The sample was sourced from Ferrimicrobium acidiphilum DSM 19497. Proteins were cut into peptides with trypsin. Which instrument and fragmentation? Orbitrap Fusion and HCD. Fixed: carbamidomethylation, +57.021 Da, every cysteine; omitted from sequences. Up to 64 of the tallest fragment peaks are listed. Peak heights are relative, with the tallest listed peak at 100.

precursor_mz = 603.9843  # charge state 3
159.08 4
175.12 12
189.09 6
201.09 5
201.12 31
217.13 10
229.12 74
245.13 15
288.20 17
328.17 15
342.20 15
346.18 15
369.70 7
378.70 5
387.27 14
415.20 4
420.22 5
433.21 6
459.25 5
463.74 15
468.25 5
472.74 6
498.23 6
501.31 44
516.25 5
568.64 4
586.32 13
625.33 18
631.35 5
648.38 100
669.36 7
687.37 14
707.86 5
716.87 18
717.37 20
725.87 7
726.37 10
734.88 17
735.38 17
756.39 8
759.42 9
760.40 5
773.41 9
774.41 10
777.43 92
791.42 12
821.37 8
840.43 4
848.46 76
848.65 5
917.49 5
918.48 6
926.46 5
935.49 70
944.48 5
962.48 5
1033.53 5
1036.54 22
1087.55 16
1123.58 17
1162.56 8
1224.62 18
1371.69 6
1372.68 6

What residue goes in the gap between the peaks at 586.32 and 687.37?
Delta = 101.05; match: threonine (T) (residue mass 101.05).

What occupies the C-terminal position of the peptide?
That is arginine (R).

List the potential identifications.
* VELPFTSTSAEFNVLR [secure]

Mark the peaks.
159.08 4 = int. SA
175.12 12 = y1
189.09 6 = int. TS
201.09 5 = int. AE
201.12 31 = a2
217.13 10 = int. PF-CO
229.12 74 = b2
245.13 15 = int. PF
288.20 17 = y2
328.17 15 = int. PFT-H2O
342.20 15 = b3
346.18 15 = int. PFT
369.70 7 = unknown
378.70 5 = unknown
387.27 14 = y3
415.20 4 = unknown
420.22 5 = unknown
433.21 6 = int. PFTS
459.25 5 = unknown
463.74 15 = unknown
468.25 5 = y8²⁺
472.74 6 = unknown
498.23 6 = unknown
501.31 44 = y4
516.25 5 = unknown
568.64 4 = unknown
586.32 13 = b5
625.33 18 = unknown
631.35 5 = y5-NH3
648.38 100 = y5
669.36 7 = b6-H2O
687.37 14 = b6
707.86 5 = unknown
716.87 18 = unknown
717.37 20 = unknown
725.87 7 = y13-H2O²⁺
726.37 10 = y13-NH3²⁺
734.88 17 = y13²⁺
735.38 17 = y13²⁺ 13C
756.39 8 = b7-H2O
759.42 9 = y6-H2O
760.40 5 = y6-NH3
773.41 9 = unknown
774.41 10 = b7
777.43 92 = y6
791.42 12 = y14²⁺
821.37 8 = unknown
840.43 4 = unknown
848.46 76 = y7
848.65 5 = unknown
917.49 5 = y8-H2O
918.48 6 = y8-NH3
926.46 5 = unknown
935.49 70 = y8
944.48 5 = b9-H2O
962.48 5 = b9
1033.53 5 = unknown
1036.54 22 = y9
1087.55 16 = unknown
1123.58 17 = y10
1162.56 8 = b11
1224.62 18 = y11
1371.69 6 = y12
1372.68 6 = unknown

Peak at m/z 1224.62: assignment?
The ion at m/z 1224.62 is y11, corresponding to the last 11 residues (TSTSAEFNVLR), charge 1+.

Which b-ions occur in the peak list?
b2, b3, b5, b6, b7, b9 and b11.

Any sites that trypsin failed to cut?
There are none.

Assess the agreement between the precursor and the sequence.
That is an error of +0.1 ppm, since the calculated m/z is 603.9842.